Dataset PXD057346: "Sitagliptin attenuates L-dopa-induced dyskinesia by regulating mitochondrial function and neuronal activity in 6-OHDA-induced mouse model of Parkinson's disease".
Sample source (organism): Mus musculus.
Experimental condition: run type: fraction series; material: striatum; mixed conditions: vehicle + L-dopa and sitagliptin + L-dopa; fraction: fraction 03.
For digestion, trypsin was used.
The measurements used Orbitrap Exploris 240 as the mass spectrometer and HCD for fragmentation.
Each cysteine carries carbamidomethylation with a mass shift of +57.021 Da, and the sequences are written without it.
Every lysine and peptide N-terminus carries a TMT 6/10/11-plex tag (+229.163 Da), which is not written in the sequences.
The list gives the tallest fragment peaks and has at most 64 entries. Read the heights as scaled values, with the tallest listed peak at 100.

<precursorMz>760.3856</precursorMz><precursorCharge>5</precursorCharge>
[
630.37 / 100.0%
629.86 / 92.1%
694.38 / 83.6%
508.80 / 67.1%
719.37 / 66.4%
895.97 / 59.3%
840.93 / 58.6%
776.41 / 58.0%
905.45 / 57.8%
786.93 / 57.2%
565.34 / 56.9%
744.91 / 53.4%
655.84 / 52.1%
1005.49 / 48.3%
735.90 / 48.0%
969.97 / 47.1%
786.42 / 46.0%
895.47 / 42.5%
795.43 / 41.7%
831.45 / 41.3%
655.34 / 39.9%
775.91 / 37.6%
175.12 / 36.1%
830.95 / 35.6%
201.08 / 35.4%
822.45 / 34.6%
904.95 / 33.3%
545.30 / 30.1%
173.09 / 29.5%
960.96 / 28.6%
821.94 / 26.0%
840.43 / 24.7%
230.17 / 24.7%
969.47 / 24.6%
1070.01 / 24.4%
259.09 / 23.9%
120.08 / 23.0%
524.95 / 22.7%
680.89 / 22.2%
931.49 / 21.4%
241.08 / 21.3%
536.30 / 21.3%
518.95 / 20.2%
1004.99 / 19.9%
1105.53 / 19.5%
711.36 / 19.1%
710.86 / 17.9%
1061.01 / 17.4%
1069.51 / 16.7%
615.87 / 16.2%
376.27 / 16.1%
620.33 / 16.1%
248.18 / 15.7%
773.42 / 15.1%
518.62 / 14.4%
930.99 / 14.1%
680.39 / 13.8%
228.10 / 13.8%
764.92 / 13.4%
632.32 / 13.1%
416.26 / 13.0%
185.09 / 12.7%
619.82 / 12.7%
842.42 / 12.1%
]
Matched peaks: [(175.12, "y1"), (416.26, "y3"), (545.30, "y4"), (619.82, "y10^2"), (655.34, "y11^2"), (719.37, "y12^2"), (775.91, "y13^2"), (840.43, "y14^2"), (904.95, "y15^2"), (969.47, "y16^2"), (1004.99, "y17^2"), (1069.51, "y18^2"), (508.80, "b5^2"), (565.34, "b6^2"), (629.86, "b7^2"), (694.38, "b8^2"), (744.91, "b9^2"), (795.43, "b10^2"), (830.95, "b11^2"), (895.47, "b12^2"), (930.99, "b13^2"), (710.86, "y12-NH3^2"), (960.96, "y16-NH3^2"), (735.90, "b9-H2O^2"), (786.42, "b10-H2O^2"), (821.94, "b11-H2O^2"), (173.09, "internal TA"), (201.08, "internal AE"), (241.08, "internal EE-H2O"), (259.09, "internal EE"), (230.17, "whole tag"), (620.33, "y10^2 iso1"), (630.37, "b7^2 iso1"), (655.84, "y11^2 iso1"), (711.36, "y12-NH3^2 iso1"), (776.41, "y13^2 iso1"), (786.93, "b10-H2O^2 iso1"), (822.45, "b11-H2O^2 iso1"), (831.45, "b11^2 iso1"), (895.97, "b12^2 iso1"), (905.45, "y15^2 iso1"), (931.49, "b13^2 iso1"), (969.97, "y16^2 iso1"), (1070.01, "y18^2 iso1")]
Sequence: QAKTELEETTAEAEEEIQALTAHRDEIQR, probability 98%
Modifications: only the fixed ones; Chemical formula: C154[13C]8H267N43[15N]2O59; Calculated mass: 3796.9485 Da; Precursor mass error: -15.0 ppm; Matched intensity: 81%; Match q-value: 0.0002; Protein's organism: Mus musculus